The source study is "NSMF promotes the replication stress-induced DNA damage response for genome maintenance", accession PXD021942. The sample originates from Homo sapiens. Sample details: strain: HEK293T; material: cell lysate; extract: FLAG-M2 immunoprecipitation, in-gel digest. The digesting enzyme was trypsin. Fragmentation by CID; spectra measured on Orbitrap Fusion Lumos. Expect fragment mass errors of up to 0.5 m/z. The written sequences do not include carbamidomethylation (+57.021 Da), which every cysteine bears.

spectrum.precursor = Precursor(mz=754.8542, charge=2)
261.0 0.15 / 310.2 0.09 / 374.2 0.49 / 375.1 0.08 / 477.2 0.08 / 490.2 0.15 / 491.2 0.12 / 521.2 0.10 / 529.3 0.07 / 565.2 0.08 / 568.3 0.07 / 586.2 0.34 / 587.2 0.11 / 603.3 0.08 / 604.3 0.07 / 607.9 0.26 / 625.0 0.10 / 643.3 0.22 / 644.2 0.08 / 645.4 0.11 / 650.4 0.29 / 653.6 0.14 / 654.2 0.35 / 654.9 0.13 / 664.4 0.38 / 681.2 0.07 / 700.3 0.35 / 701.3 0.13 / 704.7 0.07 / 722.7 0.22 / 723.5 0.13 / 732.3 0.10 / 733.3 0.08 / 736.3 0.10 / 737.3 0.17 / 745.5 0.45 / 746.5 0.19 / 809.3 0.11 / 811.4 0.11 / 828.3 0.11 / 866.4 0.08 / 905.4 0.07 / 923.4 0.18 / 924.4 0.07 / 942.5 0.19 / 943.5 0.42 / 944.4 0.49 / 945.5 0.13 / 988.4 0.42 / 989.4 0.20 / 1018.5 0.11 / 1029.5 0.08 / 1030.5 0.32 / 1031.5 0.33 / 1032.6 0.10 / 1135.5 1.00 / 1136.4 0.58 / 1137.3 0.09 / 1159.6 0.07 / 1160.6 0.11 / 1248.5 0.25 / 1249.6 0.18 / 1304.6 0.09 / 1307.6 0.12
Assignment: M(ox)LIFCQGGPGHLY (99%)
Mods: oxidation on M1 | Elemental formula: C68H101N17O18S2 | Calculated monoisotopic mass: 1507.6952 Da | Share of listed intensity explained: 55% | Precursor neutral mass: 1507.694 Da | Order taken from the database: M1-L2, P9-H11
Matched peaks: 261.0 [b2], 374.2 [b3], 375.1 [b3 isotope], 521.2 [b4], 586.2 [y5], 587.2 [y5 isotope], 607.9 [b11²⁺], 625.0 [y11²⁺], 643.3 [y6], 644.2 [y6 isotope], 664.4 [b12²⁺], 681.2 [b5], 700.3 [y7], 701.3 [y7 isotope], 745.5 [precursor-H2O²⁺], 809.3 [b6], 811.4 [y8-NH3], 828.3 [y8], 866.4 [b7], 905.4 [b8-H2O], 923.4 [b8], 924.4 [b8 isotope], 988.4 [y9], 989.4 [y9 isotope], 1135.5 [y10], 1136.4 [y10 isotope], 1248.5 [y11], 1249.6 [y11 isotope]